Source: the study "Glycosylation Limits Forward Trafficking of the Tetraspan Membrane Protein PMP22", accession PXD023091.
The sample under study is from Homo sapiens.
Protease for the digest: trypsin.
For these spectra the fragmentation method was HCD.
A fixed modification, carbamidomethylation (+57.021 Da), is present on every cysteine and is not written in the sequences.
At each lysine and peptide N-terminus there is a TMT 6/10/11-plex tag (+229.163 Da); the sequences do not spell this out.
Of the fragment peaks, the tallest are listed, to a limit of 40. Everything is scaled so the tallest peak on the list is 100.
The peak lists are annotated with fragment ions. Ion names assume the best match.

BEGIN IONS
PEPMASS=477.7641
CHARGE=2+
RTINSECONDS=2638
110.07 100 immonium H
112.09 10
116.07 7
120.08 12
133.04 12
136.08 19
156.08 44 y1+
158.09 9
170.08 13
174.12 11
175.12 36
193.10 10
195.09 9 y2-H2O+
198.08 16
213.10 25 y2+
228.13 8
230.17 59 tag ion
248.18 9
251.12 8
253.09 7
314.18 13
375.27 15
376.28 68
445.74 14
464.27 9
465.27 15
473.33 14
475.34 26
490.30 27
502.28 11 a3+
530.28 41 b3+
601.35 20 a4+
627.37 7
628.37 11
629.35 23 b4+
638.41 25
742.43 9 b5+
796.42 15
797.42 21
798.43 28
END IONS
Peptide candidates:
* EGNVLGH	0.95
Calculated monoisotopic mass: 953.5133 Da; Cleavages seen: 4 of 6; Source protein: Sideroflexin-4 (SFXN4, Q6P4A7); Protein positions: 231-237; Protein's organism: Homo sapiens; Observed mass: 953.514 Da; Specificity: one end was not made by the enzyme